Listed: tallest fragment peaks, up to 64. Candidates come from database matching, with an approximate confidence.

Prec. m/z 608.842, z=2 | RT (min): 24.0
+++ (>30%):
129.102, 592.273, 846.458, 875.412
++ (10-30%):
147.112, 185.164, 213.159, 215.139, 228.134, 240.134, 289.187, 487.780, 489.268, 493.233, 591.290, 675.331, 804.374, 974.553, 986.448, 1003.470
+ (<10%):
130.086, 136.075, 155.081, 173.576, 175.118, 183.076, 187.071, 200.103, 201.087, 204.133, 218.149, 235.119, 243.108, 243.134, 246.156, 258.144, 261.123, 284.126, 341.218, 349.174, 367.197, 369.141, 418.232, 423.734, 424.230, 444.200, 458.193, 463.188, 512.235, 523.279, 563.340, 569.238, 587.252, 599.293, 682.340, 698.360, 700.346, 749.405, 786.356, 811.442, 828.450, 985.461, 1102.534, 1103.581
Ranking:
#1 IEKPGETTTLK (very strong)
Modified residues: none | Molecular formula: C53H93N13O19 | Explained intensity: 35% | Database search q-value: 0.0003 | Observed mass: 1215.669 Da | Residues whose order the peaks leave open: I1-E2, G5-E6, T7-L10
Peak assignments:
* 147.112 = y1
* 563.340 = y5
* 749.405 = y7
* 846.458 = y8
* 423.734 = y8 2+
* 974.553 = y9
* 487.780 = y9 2+
* 243.134 = b2
* 129.102 = y1-H2O
* 130.086 = y1-NH3
* 828.450 = y8-H2O
* 215.139 = a2
* 284.126 = internal-PGE

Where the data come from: This sample is of Mus musculus origin. The study compares the lacrimal gland proteome of a mouse model of Sjögren's disease and aqueous-deficient dry eye with wild-type control mice. Lacrimal glands from 38-week-old male NOD-derived NOR/LtJ mice and age- and sex-matched BALB/c controls were analysed by label-free quantitative proteomics. Enzyme: trypsin. Instrument: Orbitrap Fusion ETD; fragmentation: HCD.